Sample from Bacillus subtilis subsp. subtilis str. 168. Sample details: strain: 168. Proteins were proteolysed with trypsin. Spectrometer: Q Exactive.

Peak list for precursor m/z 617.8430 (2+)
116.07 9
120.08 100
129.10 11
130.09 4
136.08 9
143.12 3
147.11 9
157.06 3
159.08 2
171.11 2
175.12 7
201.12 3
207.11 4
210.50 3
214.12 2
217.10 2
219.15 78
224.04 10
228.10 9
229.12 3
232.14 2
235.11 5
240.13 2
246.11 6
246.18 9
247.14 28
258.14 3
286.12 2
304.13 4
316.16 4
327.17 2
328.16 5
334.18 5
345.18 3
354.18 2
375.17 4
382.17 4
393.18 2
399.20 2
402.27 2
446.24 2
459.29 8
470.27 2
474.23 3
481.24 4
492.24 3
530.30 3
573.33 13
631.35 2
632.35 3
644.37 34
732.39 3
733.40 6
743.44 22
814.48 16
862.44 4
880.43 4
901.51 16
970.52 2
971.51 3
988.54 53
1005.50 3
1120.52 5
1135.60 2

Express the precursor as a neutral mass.
1233.671 Da; that is (m/z − 1.00728) times 2.

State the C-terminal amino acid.
Lysine, K.

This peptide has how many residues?
Residue count: 13.

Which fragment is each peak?
147.11 y1 +K | 246.18 y2 +V | 402.27 y4 +GV | 459.29 y5 +G | 573.33 y6 +N | 644.37 y7 +A | 743.44 y8 +V | 814.48 y9 +A | 901.51 y10 +S | 988.54 y11 +S | 247.14 b2 +VF | 334.18 b3 +S | 492.24 b5 +SA | 129.10 y1-18 | 130.09 y1-17 | 970.52 y11-18 | 316.16 b3-18 | 474.23 b5-18 | 219.15 a2 | 143.12 int AV-28 | 159.08 int SA | 171.11 int AV | 207.11 int FS-28 | 214.12 int GGV | 217.10 int FS-18 | 228.10 int SSA-18 | 235.11 int FS | 240.13 int SAV-18 | 246.11 int SSA | 258.14 int SAV | 328.16 int NGGV | 345.18 int SSAV | 393.18 int FSSA | 120.08 imm(F)

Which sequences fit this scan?
VFSSAVANGGVVK (0.99)

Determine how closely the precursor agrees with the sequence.
The error is -0.2 ppm relative to the theoretical m/z of 617.8431.

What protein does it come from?
Aspartate--tRNA(Asp/Asn) ligase (aspS, O32038), residues 313 to 325.

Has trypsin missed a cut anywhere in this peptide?
The peptide contains none.

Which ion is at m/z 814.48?
The ion y9 accounts for m/z 814.48: the last 9 residues (AVANGGVVK), charge 1+.